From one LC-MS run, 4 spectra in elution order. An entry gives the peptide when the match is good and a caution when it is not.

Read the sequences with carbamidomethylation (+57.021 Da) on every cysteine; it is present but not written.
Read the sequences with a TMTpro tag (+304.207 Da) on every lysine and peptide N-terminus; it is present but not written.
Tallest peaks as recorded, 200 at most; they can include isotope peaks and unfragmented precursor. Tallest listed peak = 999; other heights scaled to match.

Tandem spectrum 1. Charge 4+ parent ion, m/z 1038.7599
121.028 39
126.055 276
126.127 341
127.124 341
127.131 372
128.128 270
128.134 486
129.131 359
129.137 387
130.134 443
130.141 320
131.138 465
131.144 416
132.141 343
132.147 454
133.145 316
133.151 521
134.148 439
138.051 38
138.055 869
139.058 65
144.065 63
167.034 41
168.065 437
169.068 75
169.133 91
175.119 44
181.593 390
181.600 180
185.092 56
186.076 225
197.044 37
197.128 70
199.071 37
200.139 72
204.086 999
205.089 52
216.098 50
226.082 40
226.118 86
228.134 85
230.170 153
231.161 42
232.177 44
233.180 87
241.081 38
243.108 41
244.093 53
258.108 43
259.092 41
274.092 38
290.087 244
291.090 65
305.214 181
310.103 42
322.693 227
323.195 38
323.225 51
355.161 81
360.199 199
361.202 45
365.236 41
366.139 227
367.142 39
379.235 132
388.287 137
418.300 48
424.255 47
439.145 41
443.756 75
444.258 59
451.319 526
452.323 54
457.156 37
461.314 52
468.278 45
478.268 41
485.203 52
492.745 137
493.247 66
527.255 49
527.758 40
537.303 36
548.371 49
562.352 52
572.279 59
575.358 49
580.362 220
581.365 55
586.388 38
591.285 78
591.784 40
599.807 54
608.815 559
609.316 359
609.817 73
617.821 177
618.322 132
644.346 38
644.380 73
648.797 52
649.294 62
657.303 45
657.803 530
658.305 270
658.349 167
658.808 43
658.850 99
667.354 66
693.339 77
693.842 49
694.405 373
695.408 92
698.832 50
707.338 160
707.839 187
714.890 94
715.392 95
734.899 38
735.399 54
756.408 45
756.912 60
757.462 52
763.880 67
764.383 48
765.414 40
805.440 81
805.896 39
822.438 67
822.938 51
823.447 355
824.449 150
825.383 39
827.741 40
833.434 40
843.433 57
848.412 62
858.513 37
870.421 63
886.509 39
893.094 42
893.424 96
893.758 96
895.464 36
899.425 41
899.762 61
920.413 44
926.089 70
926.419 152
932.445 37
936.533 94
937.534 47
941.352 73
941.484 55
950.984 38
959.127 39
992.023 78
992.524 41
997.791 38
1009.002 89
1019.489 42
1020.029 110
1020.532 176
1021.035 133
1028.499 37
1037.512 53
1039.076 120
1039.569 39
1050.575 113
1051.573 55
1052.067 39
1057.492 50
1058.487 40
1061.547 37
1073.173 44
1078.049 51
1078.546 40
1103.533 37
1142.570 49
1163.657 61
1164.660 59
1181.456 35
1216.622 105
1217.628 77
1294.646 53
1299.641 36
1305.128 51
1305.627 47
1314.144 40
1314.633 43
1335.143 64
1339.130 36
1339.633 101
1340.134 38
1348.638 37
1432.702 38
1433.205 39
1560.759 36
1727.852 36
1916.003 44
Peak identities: 451.319 y1 +K, 580.362 y2 +E, 886.509 b6, 562.352 y2-H2O, 1020.532 y6-H2O, 305.214 cleaved tag, 126.127 tag reporter, 127.124 tag reporter, 127.131 tag reporter, 128.128 tag reporter, 128.134 tag reporter, 129.131 tag reporter, 129.137 tag reporter, 130.134 tag reporter, 130.141 tag reporter, 131.138 tag reporter, 131.144 tag reporter, 132.141 tag reporter, 132.147 tag reporter, 133.145 tag reporter, 133.151 tag reporter, 134.148 tag reporter, 452.323 y1 iso1, 581.365 y2 iso1
Putative peptide: GQAPDLIGKQDSVYEEDWDMLDVDEDEK (15%) or RESESCDCLQGFQIVHSLGGGTGSGMGTLLM(ox)NK at M+1 (10%) or another sequence or form (75%)

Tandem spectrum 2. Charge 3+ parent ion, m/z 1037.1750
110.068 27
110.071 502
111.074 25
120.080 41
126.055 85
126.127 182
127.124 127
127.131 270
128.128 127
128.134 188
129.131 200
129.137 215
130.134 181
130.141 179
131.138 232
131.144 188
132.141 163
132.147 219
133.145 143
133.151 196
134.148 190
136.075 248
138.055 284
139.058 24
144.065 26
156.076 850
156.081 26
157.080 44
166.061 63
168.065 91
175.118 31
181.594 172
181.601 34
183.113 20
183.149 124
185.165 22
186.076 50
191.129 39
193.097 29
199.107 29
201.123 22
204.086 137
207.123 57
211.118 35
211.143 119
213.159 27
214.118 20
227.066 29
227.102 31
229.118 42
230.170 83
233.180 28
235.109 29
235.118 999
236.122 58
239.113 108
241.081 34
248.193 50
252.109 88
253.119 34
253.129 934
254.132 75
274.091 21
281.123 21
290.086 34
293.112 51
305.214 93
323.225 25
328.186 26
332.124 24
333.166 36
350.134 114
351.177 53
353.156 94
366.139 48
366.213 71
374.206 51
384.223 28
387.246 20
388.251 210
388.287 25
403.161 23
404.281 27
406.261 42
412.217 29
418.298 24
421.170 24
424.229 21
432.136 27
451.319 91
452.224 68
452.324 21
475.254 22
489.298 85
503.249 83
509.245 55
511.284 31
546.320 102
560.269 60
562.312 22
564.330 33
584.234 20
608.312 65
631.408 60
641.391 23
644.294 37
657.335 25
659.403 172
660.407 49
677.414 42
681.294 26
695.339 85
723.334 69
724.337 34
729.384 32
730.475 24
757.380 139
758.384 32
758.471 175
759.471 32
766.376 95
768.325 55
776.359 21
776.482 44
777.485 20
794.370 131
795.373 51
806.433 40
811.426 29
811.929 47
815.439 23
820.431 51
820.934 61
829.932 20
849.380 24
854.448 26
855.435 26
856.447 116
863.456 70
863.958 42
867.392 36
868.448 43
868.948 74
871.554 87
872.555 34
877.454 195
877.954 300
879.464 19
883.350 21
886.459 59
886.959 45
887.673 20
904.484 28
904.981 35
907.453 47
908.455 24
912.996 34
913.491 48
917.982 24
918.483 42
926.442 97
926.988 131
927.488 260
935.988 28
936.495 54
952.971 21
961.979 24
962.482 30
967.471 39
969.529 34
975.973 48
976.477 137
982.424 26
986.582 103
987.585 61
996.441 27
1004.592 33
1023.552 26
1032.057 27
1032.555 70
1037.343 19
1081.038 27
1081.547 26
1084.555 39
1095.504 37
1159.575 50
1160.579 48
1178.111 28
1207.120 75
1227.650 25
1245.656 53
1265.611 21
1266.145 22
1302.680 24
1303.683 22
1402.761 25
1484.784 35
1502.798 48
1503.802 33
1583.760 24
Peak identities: 156.076 y1 +H, 253.129 y2 +P, 366.213 y3 +L, 657.335 y6 +GYA, 1159.575 y10, 855.435 y15^2, 406.261 b1 +T, 644.294 b3 +T(ph)G, 757.380 b4 +I, 856.447 b5 +V, 969.529 b6 +L, 1084.555 b7 +D, 926.442 b15^2, 975.973 b16^2 +V, 1081.038 b18^2 +PI, 235.118 y2-H2O, 489.298 b2-H3PO4, 546.320 b3-H3PO4, 659.403 b4-H3PO4, 758.471 b5-H3PO4, 871.554 b6-H3PO4, 986.582 b7-H3PO4, 1245.656 b10-H3PO4, 1302.680 b11-H3PO4, 1502.798 b13-H3PO4, 820.431 b14-H3PO4^2, 877.454 b15-H3PO4^2, 926.988 b16-H3PO4^2, 1032.057 b18-H3PO4^2, 1178.111 b20-H3PO4^2, 729.384 a4, 183.113 internal-VT-H2O, 183.149 internal-PI-CO, 185.165 internal-IV-CO, 201.123 internal-VT, 211.118 internal-TH-CO, 211.143 internal-PI, 213.159 internal-IV, 214.118 internal-NV, 229.118 internal-LD, 235.109 internal-YA, 239.113 internal-TH, 252.109 internal-HN, 293.112 internal-YE, 328.186 internal-VLD, 332.124 internal-YEG-H2O, 350.134 internal-YEG, 351.177 internal-HNV, 353.156 internal-THN, 374.206 internal-PIY, 421.170 internal-EGYA, 452.224 internal-VTHN, 503.249 internal-PIYE, 560.269 internal-PIYEG, 723.334 internal-PIYEGY, 110.071 imm. H, 136.075 imm. Y, 305.214 cleaved tag, 126.127 tag reporter, 127.124 tag reporter, 127.131 tag reporter, 128.128 tag reporter, 128.134 tag reporter, 129.131 tag reporter, 129.137 tag reporter, 130.134 tag reporter, 130.141 tag reporter, 131.138 tag reporter, 131.144 tag reporter, 132.141 tag reporter, 132.147 tag reporter, 133.145 tag reporter, 133.151 tag reporter, 134.148 tag reporter, 111.074 imm. H iso1, 157.080 y1 iso1, 236.122 y2-H2O iso1, 254.132 y2 iso1, 660.407 b4-H3PO4 iso1, 724.337 internal-PIYEGY iso1, 758.384 b4 iso1, 759.471 b5-H3PO4 iso1, 820.934 b14-H3PO4^2 iso1, 872.555 b6-H3PO4 iso1, 877.954 b15-H3PO4^2 iso1, 927.488 b16-H3PO4^2 iso1, 987.585 b7-H3PO4 iso1, 1081.547 b18^2 iso1, 1160.579 y10 iso1, 1303.683 b11-H3PO4 iso1, 1503.802 b13-H3PO4 iso1
Putative peptide: TT(ph)GIVLDSGDGVTHNVPIYEGYALPH (90%) or T(ph)TGIVLDSGDGVTHNVPIYEGYALPH (10%)
Calculated monoisotopic mass: 3108.5130 Da

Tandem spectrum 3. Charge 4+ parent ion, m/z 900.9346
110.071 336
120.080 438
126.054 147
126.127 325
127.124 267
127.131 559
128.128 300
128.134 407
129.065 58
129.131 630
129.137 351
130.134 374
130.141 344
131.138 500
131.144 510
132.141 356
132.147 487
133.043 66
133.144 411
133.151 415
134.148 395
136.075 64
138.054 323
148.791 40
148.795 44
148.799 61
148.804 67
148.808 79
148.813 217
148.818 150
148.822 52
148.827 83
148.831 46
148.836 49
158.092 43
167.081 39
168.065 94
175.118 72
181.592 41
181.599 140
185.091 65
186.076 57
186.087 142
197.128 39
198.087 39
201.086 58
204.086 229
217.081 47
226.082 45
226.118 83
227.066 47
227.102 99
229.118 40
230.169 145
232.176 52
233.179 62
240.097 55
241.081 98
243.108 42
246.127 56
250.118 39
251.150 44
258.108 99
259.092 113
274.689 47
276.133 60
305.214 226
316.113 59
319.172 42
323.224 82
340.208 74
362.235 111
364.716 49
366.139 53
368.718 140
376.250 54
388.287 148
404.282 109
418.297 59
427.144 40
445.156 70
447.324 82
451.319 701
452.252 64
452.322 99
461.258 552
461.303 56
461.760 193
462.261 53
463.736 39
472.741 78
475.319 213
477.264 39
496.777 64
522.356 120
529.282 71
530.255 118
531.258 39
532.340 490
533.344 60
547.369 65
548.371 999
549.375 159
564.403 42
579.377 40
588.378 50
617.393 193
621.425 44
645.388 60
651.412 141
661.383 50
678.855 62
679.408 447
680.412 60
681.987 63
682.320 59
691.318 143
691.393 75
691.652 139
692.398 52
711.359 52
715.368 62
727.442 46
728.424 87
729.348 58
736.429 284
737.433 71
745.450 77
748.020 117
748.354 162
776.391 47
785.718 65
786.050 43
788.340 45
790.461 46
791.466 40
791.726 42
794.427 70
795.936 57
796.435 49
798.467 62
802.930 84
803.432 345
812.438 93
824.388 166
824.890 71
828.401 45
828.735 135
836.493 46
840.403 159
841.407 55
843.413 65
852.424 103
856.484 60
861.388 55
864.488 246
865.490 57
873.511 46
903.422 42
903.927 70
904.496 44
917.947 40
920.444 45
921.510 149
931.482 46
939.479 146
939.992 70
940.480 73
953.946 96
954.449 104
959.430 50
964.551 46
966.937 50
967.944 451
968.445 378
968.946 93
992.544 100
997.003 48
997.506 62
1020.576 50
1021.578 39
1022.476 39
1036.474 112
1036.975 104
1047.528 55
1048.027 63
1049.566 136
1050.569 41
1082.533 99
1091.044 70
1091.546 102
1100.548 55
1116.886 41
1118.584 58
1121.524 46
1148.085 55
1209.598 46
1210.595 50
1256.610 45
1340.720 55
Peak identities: no assignments
Putative peptide: not identified

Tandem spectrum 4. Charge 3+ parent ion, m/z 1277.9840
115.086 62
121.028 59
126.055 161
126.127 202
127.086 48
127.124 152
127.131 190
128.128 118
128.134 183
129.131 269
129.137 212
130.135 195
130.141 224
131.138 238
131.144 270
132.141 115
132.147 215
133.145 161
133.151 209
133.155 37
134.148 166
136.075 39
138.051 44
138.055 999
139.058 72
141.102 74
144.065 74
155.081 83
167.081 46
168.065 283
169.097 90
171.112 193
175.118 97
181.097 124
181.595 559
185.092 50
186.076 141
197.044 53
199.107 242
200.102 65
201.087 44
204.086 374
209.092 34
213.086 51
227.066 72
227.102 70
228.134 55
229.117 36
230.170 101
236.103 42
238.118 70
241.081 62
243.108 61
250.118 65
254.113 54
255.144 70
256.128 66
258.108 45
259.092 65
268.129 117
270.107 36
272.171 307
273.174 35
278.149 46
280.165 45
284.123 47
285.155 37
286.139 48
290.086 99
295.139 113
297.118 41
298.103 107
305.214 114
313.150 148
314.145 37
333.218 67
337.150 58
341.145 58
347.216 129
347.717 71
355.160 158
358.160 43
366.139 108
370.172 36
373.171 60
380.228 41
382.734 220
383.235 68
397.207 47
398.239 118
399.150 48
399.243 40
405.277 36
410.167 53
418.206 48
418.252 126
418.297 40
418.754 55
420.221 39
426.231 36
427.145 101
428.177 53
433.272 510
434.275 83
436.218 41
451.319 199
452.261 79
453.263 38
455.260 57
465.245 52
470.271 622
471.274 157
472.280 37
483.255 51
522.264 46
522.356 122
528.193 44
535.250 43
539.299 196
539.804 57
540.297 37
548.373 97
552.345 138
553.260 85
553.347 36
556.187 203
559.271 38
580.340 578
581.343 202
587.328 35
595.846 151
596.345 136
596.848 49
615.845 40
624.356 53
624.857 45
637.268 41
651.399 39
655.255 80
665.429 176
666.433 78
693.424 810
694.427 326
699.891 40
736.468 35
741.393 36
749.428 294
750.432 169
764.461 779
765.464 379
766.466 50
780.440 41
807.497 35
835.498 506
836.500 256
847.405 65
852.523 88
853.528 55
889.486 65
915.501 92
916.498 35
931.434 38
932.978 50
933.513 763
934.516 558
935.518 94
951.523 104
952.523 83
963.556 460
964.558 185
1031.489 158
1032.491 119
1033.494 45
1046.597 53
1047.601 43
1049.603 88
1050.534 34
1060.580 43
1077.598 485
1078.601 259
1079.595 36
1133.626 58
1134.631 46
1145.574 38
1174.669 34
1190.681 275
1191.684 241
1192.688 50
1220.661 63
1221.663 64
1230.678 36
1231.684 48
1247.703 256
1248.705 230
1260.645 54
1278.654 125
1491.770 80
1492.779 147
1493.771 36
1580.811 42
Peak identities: 175.118 y1 +R, 272.171 y2 +P, 470.271 y4 +PT, 637.268 y5 +S(ph), 847.405 y7 +PL, 1031.489 y9 +PS, 433.272 b1 +Q, 580.340 b2 +F, 693.424 b3 +I, 764.461 b4 +A, 835.498 b5 +A, 963.556 b6 +Q, 1077.598 b7 +N, 1190.681 b8 +L, 1247.703 b9 +G, 255.144 y2-NH3, 452.261 y4-H2O, 749.428 y7-H3PO4, 933.513 y9-H3PO4, 1046.597 y10-H3PO4, 1133.626 y11-H3PO4, 1220.661 y12-H3PO4, 1491.770 y15-H3PO4, 1060.580 b7-NH3, 1230.678 b9-NH3, 405.277 a1, 552.345 a2, 665.429 a3, 736.468 a4, 807.497 a5, 1049.603 a7, 127.086 internal-GP-CO, 141.102 internal-PA-CO, 155.081 internal-GP, 167.081 internal-SP-H2O, 169.097 internal-PA, 171.112 internal-LG, 181.097 internal-PT-H2O, 185.092 internal-SP, 199.107 internal-PT, 200.102 internal-AQ, 228.134 internal-NL, 238.118 internal-PAS-H2O, 243.108 internal-QN, 256.128 internal-PAS, 268.129 internal-PTS-H2O, 285.155 internal-NLG, 286.139 internal-PTS, 313.150 internal-GPAS, 314.145 internal-AQN, 373.171 internal-PTSS, 397.207 internal-PTPT, 426.231 internal-PASGL, 559.271 internal-PSSSSL, 305.214 cleaved tag, 126.127 tag reporter, 127.124 tag reporter, 127.131 tag reporter, 128.128 tag reporter, 128.134 tag reporter, 129.131 tag reporter, 129.137 tag reporter, 130.135 tag reporter, 130.141 tag reporter, 131.138 tag reporter, 131.144 tag reporter, 132.141 tag reporter, 132.147 tag reporter, 133.145 tag reporter, 133.151 tag reporter, 133.155 tag reporter, 134.148 tag reporter, 273.174 y2 iso1, 434.275 b1 iso1, 453.263 y4-H2O iso1, 471.274 y4 iso1, 472.280 y4 iso2, 553.347 a2 iso1, 581.343 b2 iso1, 666.433 a3 iso1, 694.427 b3 iso1, 750.432 y7-H3PO4 iso1, 765.464 b4 iso1, 766.466 b4 iso2, 836.500 b5 iso1, 934.516 y9-H3PO4 iso1, 935.518 y9-H3PO4 iso2, 964.558 b6 iso1, 1032.491 y9 iso1, 1033.494 y9 iso2, 1047.601 y10-H3PO4 iso1, 1078.601 b7 iso1, 1079.595 b7 iso2, 1134.631 y11-H3PO4 iso1, 1191.684 b8 iso1, 1192.688 b8 iso2, 1221.663 y12-H3PO4 iso1, 1231.684 b9-NH3 iso1, 1248.705 b9 iso1
Putative peptide: QFIAAQNLGPASGLPTPTSSPSSSSLPSPLS(ph)PTPR (98%)
Calculated monoisotopic mass: 3830.9416 Da

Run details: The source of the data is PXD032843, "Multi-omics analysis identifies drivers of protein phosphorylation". The sample was taken from Mus musculus. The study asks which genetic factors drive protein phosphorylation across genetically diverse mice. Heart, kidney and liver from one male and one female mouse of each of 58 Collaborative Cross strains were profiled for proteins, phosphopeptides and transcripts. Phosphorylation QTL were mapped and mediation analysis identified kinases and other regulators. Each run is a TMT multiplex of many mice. Recorded for this sample: strain: Collaborative Cross strains (mixed in multiplex); material: heart; treatment: fasted 6 hours; extract: Fe-NTA phosphopeptide enrichment; multiplexed samples: male and female mice of 58 Collaborative Cross strains plus pooled reference. Enzyme used for proteolysis: trypsin. The experiment used HCD for fragmentation.